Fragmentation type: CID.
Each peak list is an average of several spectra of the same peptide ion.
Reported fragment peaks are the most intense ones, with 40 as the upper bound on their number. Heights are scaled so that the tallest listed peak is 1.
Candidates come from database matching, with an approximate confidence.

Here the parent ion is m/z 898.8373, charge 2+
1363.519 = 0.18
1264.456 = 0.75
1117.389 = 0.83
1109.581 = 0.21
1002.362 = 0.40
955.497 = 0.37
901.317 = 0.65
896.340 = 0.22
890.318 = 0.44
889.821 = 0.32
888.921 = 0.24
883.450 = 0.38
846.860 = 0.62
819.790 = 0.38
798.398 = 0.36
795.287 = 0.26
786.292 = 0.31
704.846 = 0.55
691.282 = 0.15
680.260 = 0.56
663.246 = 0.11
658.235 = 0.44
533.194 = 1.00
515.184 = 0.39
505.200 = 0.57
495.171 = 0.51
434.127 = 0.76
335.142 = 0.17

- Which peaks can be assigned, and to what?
  335.14 (y2 +C[Carbamidomethyl]R), 495.17 (y3 +C[Carbamidomethyl]), 658.24 (y4 +Y), 786.29 (y5 +Q), 901.32 (y6 +D), 1002.36 (y7 +T), 1117.39 (y8 +D), 1264.46 (y9 +F), 1363.52 (y10 +V), 819.79 (y12^2 +C[Carbamidomethyl]D), 434.13 (b4), 533.19 (b5 +V), 680.26 (b6 +F), 795.29 (b7 +D), 896.34 (b8 +T), 515.18 (b5-H2O), 505.20 (a5), 889.82 (precursor-H2O^2), 890.32 (precursor-NH3^2)

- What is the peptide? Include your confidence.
  SAC[Carbamidomethyl]DVFDTDQYC[Carbamidomethyl]C[Carbamidomethyl]R
Reliability: confident, 99%
Could also be: none

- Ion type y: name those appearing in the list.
  y2, y3, y4, y5, y6, y7, y8, y9, y10 and y12.

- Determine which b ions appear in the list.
  b4, b5, b6, b7 and b8.